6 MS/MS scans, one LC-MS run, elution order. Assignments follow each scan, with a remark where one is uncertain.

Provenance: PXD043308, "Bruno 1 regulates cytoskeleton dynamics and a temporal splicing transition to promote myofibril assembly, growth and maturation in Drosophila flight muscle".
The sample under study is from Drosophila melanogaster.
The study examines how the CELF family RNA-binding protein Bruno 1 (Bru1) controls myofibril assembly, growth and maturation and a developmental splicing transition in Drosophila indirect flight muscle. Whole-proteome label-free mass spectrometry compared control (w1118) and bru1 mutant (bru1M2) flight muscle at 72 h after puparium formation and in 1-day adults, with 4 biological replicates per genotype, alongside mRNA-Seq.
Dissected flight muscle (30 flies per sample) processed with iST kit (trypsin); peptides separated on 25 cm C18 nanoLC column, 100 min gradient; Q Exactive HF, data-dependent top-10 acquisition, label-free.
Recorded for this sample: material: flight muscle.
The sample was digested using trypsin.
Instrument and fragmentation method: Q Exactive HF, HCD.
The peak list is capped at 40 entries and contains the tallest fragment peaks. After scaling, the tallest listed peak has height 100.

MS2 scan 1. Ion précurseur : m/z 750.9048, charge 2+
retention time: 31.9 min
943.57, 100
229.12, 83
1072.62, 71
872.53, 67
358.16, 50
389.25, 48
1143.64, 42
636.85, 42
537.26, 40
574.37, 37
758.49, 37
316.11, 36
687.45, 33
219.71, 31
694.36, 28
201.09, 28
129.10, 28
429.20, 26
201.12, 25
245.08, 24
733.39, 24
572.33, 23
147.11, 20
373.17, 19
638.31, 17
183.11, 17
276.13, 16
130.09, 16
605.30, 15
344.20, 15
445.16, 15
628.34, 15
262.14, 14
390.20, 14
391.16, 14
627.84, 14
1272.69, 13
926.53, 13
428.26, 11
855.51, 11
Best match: LDEAEANALK(cam)GGKK
Probability: 65%
Also possible: LDEAEANALKGGK(cam)K (prob. 10%)
The site of the modification is ambiguous.
Neutral mass: 1499.795 Da
Interpreted peaks for the leading candidate:
147.11 y1
389.25 y4
574.37 y5
687.45 y6
758.49 y7
872.53 y8
943.57 y9
1072.62 y10
1143.64 y11
572.33 y11 2+
1272.69 y12
636.85 y12 2+
694.36 y13 2+
229.12 b2
358.16 b3
429.20 b4
129.10 y1-H2O
130.09 y1-NH3
855.51 y8-NH3
428.26 y8-NH3 2+
627.84 y12-H2O 2+
628.34 y12-NH3 2+
201.12 a2
201.09 EA internal
245.08 DE internal
316.11 DEA internal
445.16 DEAE internal

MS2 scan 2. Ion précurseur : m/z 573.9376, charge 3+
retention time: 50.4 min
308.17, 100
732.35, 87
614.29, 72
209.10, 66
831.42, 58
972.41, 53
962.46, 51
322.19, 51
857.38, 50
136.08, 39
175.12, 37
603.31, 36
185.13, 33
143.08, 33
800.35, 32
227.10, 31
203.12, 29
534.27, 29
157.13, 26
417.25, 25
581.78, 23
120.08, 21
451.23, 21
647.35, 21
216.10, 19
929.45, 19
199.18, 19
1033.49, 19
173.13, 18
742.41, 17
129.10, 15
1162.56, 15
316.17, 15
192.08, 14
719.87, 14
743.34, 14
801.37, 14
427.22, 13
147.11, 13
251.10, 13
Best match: AHVPELTN(deam)GGEYEFR
Probability: 90%
Also possible: n/a
Elemental formula: C76H110N20O26; Monoisotopic mass: 1718.7900 Da; Mass error: +0.6 ppm; Bond coverage: 12 of 14; Source protein: Bent, isoform F (bt, D1YSG0); Protein's organism: Drosophila melanogaster; Neutral mass: 1718.791 Da; Residues whose order the peaks leave open: A1-H2, P4-E5
Interpreted peaks:
175.12 y1
322.19 y2
451.23 y3
614.29 y4
743.34 y5
800.35 y6
857.38 y7
972.41 y8
209.10 b2
308.17 b3
534.27 b5
647.35 b6
227.10 PE internal
120.08 imm(F)
136.08 imm(Y)

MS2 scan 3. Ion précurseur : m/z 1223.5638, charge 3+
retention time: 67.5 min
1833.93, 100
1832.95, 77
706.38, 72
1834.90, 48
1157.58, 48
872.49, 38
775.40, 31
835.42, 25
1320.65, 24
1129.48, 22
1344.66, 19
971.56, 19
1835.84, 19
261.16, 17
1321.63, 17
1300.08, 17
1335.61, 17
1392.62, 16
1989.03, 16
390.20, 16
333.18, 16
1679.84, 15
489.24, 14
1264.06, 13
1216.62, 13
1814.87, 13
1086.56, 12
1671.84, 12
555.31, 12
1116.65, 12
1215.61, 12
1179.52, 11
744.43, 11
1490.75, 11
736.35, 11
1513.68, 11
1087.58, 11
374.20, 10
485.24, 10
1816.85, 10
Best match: LENQSALQDAAGLVSGAGNDSHC(cam)YC(cam)TIEPYIDAK via the M+1 peak
Probability: 55%
Also possible: n/a
Neutral mass: 3667.670 Da (M+1 peak)
Interpreted peaks:
333.18 y3
706.38 y6
835.42 y7
1129.48 y20 2+
1264.06 y23 2+
1392.62 y26 2+
485.24 b4

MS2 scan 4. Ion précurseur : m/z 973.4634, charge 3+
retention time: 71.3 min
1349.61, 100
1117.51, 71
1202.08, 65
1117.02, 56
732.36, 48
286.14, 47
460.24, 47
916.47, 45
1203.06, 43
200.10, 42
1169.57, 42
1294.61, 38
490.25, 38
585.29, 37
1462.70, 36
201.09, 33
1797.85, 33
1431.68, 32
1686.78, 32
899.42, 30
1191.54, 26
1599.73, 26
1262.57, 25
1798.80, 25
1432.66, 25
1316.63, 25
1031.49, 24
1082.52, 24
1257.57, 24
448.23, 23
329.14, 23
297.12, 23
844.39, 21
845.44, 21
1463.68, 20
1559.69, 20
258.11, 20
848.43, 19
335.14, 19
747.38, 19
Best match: GAAEGQGLGNDFLSHISAC(cam)DAIFHLC(cam)R via the M+2 peak
Probability: 99%
Also possible: n/a
Elemental formula: C124H190N38O40S2; Monoisotopic mass: 2915.3443 Da; Bond coverage: 17 of 26; Neutral mass: 2917.368 Da (M+2 peak); Residues whose order the peaks leave open: G1-A3, G5-Q6, G7-L8, G9-F12, L25-R27
Interpreted peaks:
448.23 y3
585.29 y4
732.36 y5
845.44 y6
916.47 y7
1031.49 y8
1191.54 y9
1262.57 y10
1349.61 y11
1462.70 y12
1599.73 y13
1686.78 y14
1117.02 y19 2+
1202.08 y21 2+
1294.61 y23 2+
200.10 b3
329.14 b4
1117.51 b12
1257.57 y22-NH3 2+
201.09 AE internal
258.11 AEG internal

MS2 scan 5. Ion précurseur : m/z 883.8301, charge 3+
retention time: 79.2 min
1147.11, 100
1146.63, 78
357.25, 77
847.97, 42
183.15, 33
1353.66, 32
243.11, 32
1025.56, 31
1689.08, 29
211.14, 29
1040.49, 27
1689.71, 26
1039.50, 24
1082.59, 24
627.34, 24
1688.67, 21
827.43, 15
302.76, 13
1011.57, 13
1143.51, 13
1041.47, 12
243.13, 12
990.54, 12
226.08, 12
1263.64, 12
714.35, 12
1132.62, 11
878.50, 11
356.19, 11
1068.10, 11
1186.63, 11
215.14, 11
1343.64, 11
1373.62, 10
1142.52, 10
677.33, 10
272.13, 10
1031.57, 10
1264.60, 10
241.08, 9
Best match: RDLLEPYPALRGVVDAVNALEPIK via the M+1 peak
Probability: 85%
Also possible: n/a
Elemental formula: C120H198N32O35; Monoisotopic mass: 2647.4697 Da; Bond coverage: 6 of 23; Source protein: Glutathione S-transferase S1 (GstS1, P41043); Protein's organism: Drosophila melanogaster; Neutral mass: 2648.468 Da (M+1 peak); Residues whose order the peaks leave open: R1-D2, L4-E5, P6-D15, A16-A19, L20-E21, P22-K24
Interpreted peaks:
357.25 y3
1011.57 y19 2+
1132.62 y21 2+
272.13 b2
627.34 b5
847.97 b15 2+
1025.56 b19 2+
1146.63 b21 2+
1186.63 b22-NH3 2+
356.19 AVNA internal

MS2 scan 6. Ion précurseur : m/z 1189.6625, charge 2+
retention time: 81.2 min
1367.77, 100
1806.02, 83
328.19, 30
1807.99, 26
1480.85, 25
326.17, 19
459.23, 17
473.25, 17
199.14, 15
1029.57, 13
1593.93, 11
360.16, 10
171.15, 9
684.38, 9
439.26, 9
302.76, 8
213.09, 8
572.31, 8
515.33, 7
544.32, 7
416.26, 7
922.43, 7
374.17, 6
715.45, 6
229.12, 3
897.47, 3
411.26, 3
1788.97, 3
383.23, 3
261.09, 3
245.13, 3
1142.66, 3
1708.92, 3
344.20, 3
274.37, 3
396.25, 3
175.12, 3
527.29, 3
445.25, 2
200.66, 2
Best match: VVEMLPDILPQLGQETVVQLR via the M+1 peak
Probability: 99%
Also possible: n/a
Elemental formula: C106H181N27O32S; Monoisotopic mass: 2376.3087 Da; Bond coverage: 12 of 20; Source protein: Transcription factor BTF3 (uncNacbeta, Q9VPR2); Protein's organism: Drosophila melanogaster; Neutral mass: 2377.310 Da (M+1 peak); Residues whose order the peaks leave open: P6-D7, P10-L12, G13-E15, T16-V17, Q19-L20
Interpreted peaks:
175.12 y1
416.26 y3
515.33 y4
715.45 y6
1029.57 y9
1367.77 y12
684.38 y12 2+
1480.85 y13
1593.93 y14
1806.02 y16
199.14 b2
328.19 b3
459.23 b4
572.31 b5
897.47 b8
1788.97 y16-NH3
171.15 a2
544.32 a5
213.09 PD internal
229.12 VE internal
245.13 ML internal
261.09 EM internal
326.17 LPD internal
360.16 VEM internal
374.17 EML internal
439.26 LPDI internal
473.25 VEML internal